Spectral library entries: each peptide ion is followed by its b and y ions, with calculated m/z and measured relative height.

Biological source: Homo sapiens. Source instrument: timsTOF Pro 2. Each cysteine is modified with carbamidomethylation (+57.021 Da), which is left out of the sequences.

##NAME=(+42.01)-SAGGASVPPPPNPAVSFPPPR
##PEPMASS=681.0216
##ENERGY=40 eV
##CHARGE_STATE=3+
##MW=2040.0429
638.346  100.00 y(12)++ / 735.399  71.24 y(14)++ / 686.872  47.44 y(13)++ / 258.108  43.70 b(3) / 466.277  36.21 y(4)
386.167  35.74 b(5) / 700.378  35.28 y(6) / 967.536  35.06 y(9) / 1372.737  34.11 y(13) / 799.446  30.62 y(7)
613.346  26.39 y(5) / 315.130  23.13 b(4) / 572.267  22.19 b(7) / 473.199  20.09 b(6) / 484.272  15.65 y(9)++
369.224  13.32 y(3) / 870.483  12.62 y(8) / 1178.632  12.15 y(11) / 1081.579  10.98 y(10) / 1275.684  9.58 y(12)
1074.521  7.01 b(12)

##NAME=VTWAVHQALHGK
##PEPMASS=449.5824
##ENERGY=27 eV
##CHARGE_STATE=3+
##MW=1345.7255
573.812  100.00 y(10)++ / 480.772  78.37 y(9)++ / 653.373  69.38 y(6) / 624.336  65.67 y(11)++ / 341.193  64.94 y(3)
445.254  59.72 y(8)++ / 395.720  45.53 y(7)++ / 960.537  45.53 y(9) / 790.432  35.82 y(7) / 458.240  35.08 b(4)
889.500  23.88 y(8) / 525.314  16.42 y(5) / 347.687  6.71 b(6)++

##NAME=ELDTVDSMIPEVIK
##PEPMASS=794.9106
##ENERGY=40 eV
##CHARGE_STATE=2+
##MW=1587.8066
1031.544  100.00 y(9) / 585.361  53.81 y(5) / 916.517  41.53 y(8) / 698.445  38.89 y(6) / 358.161  33.33 b(3)
459.209  32.45 b(4) / 243.134  31.01 b(2) / 829.485  27.78 y(7) / 891.376  25.73 b(8) / 1130.613  21.92 y(10)
673.304  21.06 b(6) / 359.265  20.76 y(3) / 558.277  18.42 b(5) / 1231.660  18.42 y(11) / 1329.624  10.24 b(12)
760.336  5.55 b(7) / 1004.461  5.26 b(9) / 488.308  4.68 y(4) / 1346.687  2.63 y(12)

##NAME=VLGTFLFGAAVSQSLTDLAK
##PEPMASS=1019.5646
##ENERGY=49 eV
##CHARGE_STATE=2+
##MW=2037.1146
631.381  100.00 b(6) / 1061.584  92.38 y(10) / 518.297  87.79 b(5) / 962.515  86.28 y(9) / 977.545  81.69 b(10)
446.261  74.80 y(4) / 660.393  74.80 y(6) / 906.508  73.29 b(9) / 1076.614  67.92 b(11) / 835.471  65.62 b(8)
547.309  64.11 y(5) / 747.425  54.20 y(7) / 1132.621  48.85 y(11) / 1203.658  48.10 y(12) / 875.483  47.34 y(8)
1667.900  47.34 y(16) / 270.181  44.26 b(3) / 1407.748  44.26 y(14) / 1260.679  43.51 y(13) / 778.450  41.99 b(7)
1520.832  33.59 y(15) / 1291.704  31.30 b(13) / 1163.646  6.87 b(12)

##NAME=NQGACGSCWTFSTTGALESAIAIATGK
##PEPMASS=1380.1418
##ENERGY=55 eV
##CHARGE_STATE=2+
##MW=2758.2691
960.536  100.00 y(10) / 531.198  96.58 b(5) / 675.252  69.34 b(7) / 831.493  69.34 y(9) / 673.424  64.79 y(7)
1021.361  63.62 b(9) / 560.340  53.42 y(6) / 835.282  29.54 b(8)